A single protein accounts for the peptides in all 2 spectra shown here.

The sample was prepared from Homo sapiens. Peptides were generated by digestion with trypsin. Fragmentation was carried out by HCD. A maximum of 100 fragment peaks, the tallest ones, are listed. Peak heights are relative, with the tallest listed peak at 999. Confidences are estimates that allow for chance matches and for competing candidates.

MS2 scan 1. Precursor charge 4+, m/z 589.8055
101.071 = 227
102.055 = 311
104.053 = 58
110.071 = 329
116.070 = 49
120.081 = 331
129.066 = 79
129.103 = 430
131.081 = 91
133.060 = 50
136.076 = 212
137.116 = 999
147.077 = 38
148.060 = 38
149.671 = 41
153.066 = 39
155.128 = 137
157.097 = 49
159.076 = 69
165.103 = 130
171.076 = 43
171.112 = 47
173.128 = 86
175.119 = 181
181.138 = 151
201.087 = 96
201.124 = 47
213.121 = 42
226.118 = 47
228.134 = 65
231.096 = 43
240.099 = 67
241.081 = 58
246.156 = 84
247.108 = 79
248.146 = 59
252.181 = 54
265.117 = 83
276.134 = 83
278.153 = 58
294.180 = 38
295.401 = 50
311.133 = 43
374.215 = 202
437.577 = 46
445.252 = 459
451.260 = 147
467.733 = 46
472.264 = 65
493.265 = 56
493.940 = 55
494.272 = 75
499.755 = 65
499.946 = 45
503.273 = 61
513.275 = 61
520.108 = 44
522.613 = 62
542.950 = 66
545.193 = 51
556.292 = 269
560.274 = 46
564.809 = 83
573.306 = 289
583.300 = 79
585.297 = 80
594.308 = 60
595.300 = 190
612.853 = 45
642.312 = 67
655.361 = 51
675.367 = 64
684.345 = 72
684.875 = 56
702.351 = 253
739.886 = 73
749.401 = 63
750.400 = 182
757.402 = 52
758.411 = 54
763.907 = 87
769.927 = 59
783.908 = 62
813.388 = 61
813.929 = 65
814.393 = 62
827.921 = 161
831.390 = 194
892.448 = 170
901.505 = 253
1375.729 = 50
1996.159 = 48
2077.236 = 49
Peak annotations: 445.252 y4; 102.055 imm(E); 573.306 y5; 556.292 b9++; 702.351 y6; 101.071 imm(Q); 374.215 y3; 831.390 y7; 595.300 b15+++; 175.119 y1; 892.448 b15++; 827.921 b14++; 246.156 y2; 585.297 parent-H2O++++; 684.345 y6-H2O; 642.312 b5; 813.929 y14-NH3++; 499.755 b8++; 675.367 b11-H2O++; 749.401 y13-NH3++; 814.393 y7-H2O 13C; 513.275 b4; 813.388 y7-H2O
Call: RQVEEAERLKQSAEEQAQAR
ID confidence: 0.99
Alternatives: none found

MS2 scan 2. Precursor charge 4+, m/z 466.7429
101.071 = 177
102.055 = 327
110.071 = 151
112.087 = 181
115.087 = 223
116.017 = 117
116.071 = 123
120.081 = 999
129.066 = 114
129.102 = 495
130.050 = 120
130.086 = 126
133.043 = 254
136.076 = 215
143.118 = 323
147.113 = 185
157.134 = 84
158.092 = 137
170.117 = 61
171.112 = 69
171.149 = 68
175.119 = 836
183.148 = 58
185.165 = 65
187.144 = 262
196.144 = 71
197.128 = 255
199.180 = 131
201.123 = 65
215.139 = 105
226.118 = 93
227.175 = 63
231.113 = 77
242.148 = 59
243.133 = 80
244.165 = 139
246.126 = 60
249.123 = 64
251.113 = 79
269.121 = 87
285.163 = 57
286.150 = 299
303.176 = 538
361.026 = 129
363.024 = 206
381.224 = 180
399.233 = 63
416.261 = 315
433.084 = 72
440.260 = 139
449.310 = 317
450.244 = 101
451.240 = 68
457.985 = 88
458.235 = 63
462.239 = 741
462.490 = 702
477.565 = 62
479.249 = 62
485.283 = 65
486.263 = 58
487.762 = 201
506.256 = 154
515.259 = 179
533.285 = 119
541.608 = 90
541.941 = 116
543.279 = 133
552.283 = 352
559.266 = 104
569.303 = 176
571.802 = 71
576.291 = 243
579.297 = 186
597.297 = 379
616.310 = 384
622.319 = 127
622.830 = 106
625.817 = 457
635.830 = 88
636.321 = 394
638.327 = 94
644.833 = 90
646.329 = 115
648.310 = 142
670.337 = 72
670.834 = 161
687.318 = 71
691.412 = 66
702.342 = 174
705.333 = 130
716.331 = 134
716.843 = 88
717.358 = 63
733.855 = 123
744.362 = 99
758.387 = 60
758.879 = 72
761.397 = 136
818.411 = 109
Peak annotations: 120.081 imm(F); 175.119 y1; 462.239 parent-H2O++++; 462.490 parent-NH3++++; 303.176 y2; 625.817 y9++; 636.321 b10-NH3++; 597.297 b5-NH3; 552.283 y8++; 102.055 imm(E); 416.261 y3; 286.150 y2-NH3; 133.043 imm(C(cam)); 576.291 y4; 487.762 y7++; 579.297 y13+++; 112.087 imm(R-NH3); 381.224 b3-NH3; 515.259 b8-NH3++; 101.071 a1; 158.092 y1-NH3; 761.397 b6; 716.331 b11-NH3++; 543.279 y8-H2O++; 705.333 y5; 733.855 y11++; 541.941 y12+++ 13C; 818.411 y6; 215.139 internal-LE-CO; 559.266 y4-NH3; 744.362 b6-NH3; 541.608 y12+++; 644.833 b10++; 635.830 b10-H2O++; 243.133 internal-LE; 687.318 y5-H2O; 571.802 b9-NH3++; 485.283 b4; 399.233 y3-NH3; 479.249 y7-NH3++; 242.148 b2; 486.263 internal-LRSE
Call: QLRSEFERLEC[Carbamidomethyl]LQR
ID confidence: 0.99
Alternatives: none found

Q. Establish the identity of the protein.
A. Plectin (PLEC, Q15149).